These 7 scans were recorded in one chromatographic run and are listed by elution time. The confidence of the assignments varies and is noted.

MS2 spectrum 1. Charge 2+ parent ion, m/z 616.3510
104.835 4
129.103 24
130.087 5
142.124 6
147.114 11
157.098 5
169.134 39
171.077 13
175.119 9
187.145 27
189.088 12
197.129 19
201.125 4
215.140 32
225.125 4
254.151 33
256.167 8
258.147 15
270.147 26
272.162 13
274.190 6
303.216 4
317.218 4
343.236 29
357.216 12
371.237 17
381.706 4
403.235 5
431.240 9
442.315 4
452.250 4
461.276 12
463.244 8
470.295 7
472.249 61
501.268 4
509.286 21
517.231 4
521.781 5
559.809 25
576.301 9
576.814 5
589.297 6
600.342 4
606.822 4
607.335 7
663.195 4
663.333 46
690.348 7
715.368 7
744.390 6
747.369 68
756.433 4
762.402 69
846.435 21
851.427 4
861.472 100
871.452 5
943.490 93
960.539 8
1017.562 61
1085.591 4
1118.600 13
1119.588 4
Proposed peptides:
- LTGVVVSDKADK [0.99]
PTMs: none; Formula: C53H94N14O19; Theoretical neutral mass: 1230.6820 Da; Peptide ends: one end was not made by the enzyme
Matched peaks: y8 861.472, y7 762.402, y10 1017.562, y6 663.333, b3-H2O 254.151, b2 215.140, a2 187.145, y11(2+) 559.809, y1-H2O 129.103, y10(2+) 509.286, b2-H2O 197.129, int(TGV) 258.147, y11 1118.600, b3 272.162, y4 461.276, int(TGVV) 357.216, y1 147.114, y5 576.301, y8(2+) 431.240, int(GVV) 256.167, y9 960.539, b5 470.295, y7-H2O 744.390, y1-NH3 130.087, int(GV) 157.098, y7(2+) 381.706, b11 1085.591

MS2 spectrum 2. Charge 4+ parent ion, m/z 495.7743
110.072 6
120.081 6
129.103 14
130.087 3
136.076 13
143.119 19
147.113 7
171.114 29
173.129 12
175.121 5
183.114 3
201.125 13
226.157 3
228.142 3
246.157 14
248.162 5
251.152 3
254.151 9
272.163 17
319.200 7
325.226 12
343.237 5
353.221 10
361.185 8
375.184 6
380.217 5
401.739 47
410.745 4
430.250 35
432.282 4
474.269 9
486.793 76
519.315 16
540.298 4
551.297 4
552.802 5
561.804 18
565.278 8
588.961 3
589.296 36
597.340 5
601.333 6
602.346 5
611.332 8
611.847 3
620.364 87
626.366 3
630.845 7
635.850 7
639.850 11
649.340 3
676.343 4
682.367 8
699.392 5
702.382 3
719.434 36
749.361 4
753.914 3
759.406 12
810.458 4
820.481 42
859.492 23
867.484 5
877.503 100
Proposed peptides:
- ARPSGAAAKPASGVGIDLDAR [0.99]
PTMs: none; Formula: C83H142N28O28; Theoretical neutral mass: 1979.0548 Da; Peptide ends: one end was not made by the enzyme
Matched peaks: y5 589.296, b13(2+) 561.804, y2 246.157, y7 759.406, b15(2+) 639.850, y4 474.269, y3 361.185, b8 682.367, b7 611.332, b15-H2O(2+) 630.845, y1 175.121, b13-H2O(2+) 552.802, b14-H2O(2+) 602.346, b9 810.458, b6 540.298, y6 702.382, b17(2+) 753.914, b2 228.142

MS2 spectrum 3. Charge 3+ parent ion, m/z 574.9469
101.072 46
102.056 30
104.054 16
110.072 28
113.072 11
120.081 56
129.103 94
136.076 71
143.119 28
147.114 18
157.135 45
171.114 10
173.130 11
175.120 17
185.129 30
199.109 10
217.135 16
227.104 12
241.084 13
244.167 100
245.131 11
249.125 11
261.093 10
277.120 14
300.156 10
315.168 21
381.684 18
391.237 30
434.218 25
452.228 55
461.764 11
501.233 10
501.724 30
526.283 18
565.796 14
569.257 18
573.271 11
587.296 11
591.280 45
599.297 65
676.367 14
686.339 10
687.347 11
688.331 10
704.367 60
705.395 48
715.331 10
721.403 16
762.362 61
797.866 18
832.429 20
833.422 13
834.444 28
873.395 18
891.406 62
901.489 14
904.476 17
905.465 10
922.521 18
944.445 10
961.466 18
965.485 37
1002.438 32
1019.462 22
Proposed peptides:
- KFEEGLQEYFHN[Ammonia-loss]AK [0.75]
Matched peaks: y1-H2O 129.103, Y immonium 136.076, y5 599.297, y7 891.406, y6 762.362, b6 704.367, F immonium 120.081, y4 452.228, Q immonium 101.072, b5 591.280, y8-NH3 1002.438, E immonium 102.056, y8-NH3(2+) 501.724, int(GL-CO) 143.119, H immonium 110.072, y4-H2O 434.218, y8 1019.462, y3 315.168, b7 832.429, b8 961.466, y13(2+) 797.866, y1 147.114, y6(2+) 381.684, y7-H2O 873.395, a6 676.367, int(FE) 277.120, int(FE-CO) 249.125, b6-NH3 687.347, b5-H2O 573.271, y8-H2O(2+) 501.233, y12-H2O(2+) 715.331, y5(2+) 300.156, b8-NH3 944.445, int(GL) 171.114

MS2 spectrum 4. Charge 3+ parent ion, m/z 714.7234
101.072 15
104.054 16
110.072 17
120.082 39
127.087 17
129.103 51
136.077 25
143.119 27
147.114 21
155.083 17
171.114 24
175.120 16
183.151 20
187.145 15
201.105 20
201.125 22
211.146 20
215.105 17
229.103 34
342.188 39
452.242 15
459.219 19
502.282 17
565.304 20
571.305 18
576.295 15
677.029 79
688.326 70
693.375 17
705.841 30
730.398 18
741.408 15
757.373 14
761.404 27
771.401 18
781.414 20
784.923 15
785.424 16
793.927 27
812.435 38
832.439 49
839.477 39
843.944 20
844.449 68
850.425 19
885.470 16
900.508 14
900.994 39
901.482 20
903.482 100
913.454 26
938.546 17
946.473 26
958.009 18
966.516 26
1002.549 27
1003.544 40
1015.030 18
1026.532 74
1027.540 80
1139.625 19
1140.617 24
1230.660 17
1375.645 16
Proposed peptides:
- IPMLTQGAVDIVAATM[Oxidation]THKK with an M+1 precursor [0.65]
- IPMLTQ[Deamidated]GAVDIVAATM[Oxidation]THKK [0.25]
- IPMLTQGAVDIVAATMTH[Oxidation]KK with an M+1 precursor [0.05]
Matched peaks, taking the likeliest candidate: y8 903.482, b10 13C 1027.540, b10 1026.532, y16(2+) 13C 844.449, y1-H2O 129.103, y7 832.439, y9 13C 1003.544, b3 342.188, y8-CH4SO 839.477, b8 812.435, y9 1002.549, y6 761.404, y1 147.114, b2 211.146, a2 183.151, y16(2+) 843.944, b11 1139.625, y11 1230.660, y9-CH4SO 938.546, H immonium 110.072, M immonium 104.054, y15-NH3(2+) 13C 785.424, y8-H2O 885.470, y8(2+) 452.242, y15-NH3(2+) 784.923, b7 741.408, Q immonium 101.072, y17(2+) 900.508

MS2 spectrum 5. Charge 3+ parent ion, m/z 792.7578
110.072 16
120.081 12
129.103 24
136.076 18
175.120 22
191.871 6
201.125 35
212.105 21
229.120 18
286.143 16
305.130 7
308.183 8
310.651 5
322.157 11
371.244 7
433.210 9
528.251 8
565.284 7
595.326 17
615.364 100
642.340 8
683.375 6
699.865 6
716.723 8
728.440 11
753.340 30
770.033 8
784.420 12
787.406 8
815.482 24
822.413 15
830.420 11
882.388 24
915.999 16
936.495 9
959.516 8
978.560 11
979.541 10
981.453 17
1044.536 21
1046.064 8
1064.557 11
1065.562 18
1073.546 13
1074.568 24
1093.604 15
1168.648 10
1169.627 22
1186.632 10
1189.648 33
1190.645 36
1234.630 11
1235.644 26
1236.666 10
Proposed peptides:
- DIGFIHFDKIPN[Deamidated]YSLPFPVR [0.95]
PTMs: deamidation on N12; Formula: C115H166N26O29; Theoretical neutral mass: 2375.2314 Da
Matched peaks: y5 615.364, y10 1190.645, a2 201.125, y18(2+) 1074.568, y7 815.482, y1 175.120, b10-NH3 1169.627, y18-H2O(2+) 1065.562, b2 229.120, Y immonium 136.076, y15(2+) 915.999, b3 286.143, H immonium 110.072, b9 1073.546, F immonium 120.081, b7 830.420, y8 978.560, y6 728.440, b10 1186.632, b4 433.210, b11(2+) 642.340, y5(2+) 308.183, y17(2+) 1046.064, y3 371.244, b12(2+) 699.865

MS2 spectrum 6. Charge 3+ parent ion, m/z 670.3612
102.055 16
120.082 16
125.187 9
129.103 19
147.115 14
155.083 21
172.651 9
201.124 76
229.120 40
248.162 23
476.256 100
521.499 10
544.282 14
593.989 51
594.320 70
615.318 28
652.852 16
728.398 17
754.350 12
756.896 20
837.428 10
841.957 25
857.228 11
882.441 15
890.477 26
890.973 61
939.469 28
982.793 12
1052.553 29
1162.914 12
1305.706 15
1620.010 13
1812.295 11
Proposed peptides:
- VEPGIFEAILGKYDPMTK with an M+1 precursor [0.99]
PTMs: none; Formula: C93H146N20O27S; Theoretical neutral mass: 2007.0387 Da
Matched peaks: y4 476.256, a2 201.124, y16(3+) 13C 594.320, y16(2+) 13C 890.973, y16(3+) 593.989, b2 229.120, y9 1052.553, y8 939.469, int(PGIFEA) 615.318, y16(2+) 890.477, y15(2+) 841.957, y2 248.162, int(PG) 155.083, y13(2+) 756.896, y1-H2O 129.103, F immonium 120.082, E immonium 102.055, y7 882.441, int(PGIFE) 544.282, y1 147.115, y6 754.350

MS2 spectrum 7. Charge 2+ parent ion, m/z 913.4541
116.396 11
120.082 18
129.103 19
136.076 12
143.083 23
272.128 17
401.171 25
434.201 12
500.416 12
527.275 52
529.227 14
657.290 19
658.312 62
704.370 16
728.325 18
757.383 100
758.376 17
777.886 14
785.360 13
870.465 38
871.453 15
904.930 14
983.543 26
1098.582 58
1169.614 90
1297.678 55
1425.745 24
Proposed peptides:
- AAEEQQADLIVMGTHGR [0.99]
PTMs: none; Formula: C75H124N24O27S; Theoretical neutral mass: 1824.8788 Da; Peptide ends: one end was not made by the enzyme
Matched peaks: y7 757.383, y11 1169.614, y6 658.312, y10 1098.582, y12 1297.678, y5 527.275, y8 870.465, y9 983.543, b4 401.171, y13 1425.745, b2 143.083, b6 657.290, b7 728.325, b3 272.128, y13-H2O(2+) 704.370, p-NH3(2+) 904.930, y14(2+) 777.886, b5 529.227

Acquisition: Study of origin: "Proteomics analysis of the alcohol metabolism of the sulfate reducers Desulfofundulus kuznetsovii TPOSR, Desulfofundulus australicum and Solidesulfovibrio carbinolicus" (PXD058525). Conditions of this sample: material: cells; genotype: wild type; treatment: electron donor: methanol; dose: 20 mM; medium: sulfate basal medium with cobalt and vitamin B12; time: mid-exponential phase. Enzyme: trypsin. Instrument and fragmentation method: Orbitrap Exploris 480, HCD.